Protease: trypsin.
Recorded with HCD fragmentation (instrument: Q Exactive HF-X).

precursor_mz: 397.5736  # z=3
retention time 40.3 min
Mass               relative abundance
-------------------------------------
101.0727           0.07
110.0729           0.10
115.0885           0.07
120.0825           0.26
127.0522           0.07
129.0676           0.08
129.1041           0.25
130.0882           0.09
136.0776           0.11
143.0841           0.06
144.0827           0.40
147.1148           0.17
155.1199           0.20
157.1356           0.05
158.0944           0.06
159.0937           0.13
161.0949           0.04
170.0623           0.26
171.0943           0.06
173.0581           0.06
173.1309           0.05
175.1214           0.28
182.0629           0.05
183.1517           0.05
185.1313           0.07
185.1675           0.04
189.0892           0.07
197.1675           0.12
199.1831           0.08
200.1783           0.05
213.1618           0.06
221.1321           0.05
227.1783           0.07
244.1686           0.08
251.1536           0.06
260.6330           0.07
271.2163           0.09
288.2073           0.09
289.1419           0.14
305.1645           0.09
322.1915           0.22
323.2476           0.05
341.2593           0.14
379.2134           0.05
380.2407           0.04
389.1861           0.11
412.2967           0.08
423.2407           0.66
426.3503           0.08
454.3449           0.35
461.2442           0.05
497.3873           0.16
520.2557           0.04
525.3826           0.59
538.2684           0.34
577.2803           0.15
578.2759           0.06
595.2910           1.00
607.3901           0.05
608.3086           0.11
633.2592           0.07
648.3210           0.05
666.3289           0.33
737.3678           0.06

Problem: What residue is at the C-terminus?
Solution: Arginine, written R.

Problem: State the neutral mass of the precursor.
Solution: Take the m/z, subtract 1.00728, multiply what remains by 3, and you get 1189.699 Da.

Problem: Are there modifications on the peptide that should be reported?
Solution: No modification to report.

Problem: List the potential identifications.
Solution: KVLLAAGDTFR, 99%

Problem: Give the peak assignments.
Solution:
y1: 175.12
y2: 322.19
y3: 423.24
y4: 538.27
y5: 595.29
y6: 666.33
y7: 737.37
b3: 341.26
b4: 454.34
b5: 525.38
y1-NH3: 158.09
y2-NH3: 305.16
y4-H2O: 520.26
y4-H2O 2+: 260.63
y5-H2O: 577.28
y5-H2O 2+: 289.14
y6-H2O: 648.32
b3-H2O: 323.25
a2: 200.18
a4: 426.35
a5: 497.39
internal AG-CO: 101.07
internal AA-CO: 115.09
internal AG: 129.07
internal AA: 143.08
internal LA-CO: 157.14
internal GD: 173.06
internal LA: 185.13
internal VL-CO: 185.17
internal LL-CO: 199.18
internal VL: 213.16
internal LL: 227.18
F immonium: 120.08

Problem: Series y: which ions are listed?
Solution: y1, y2, y3, y4, y5, y6 and y7.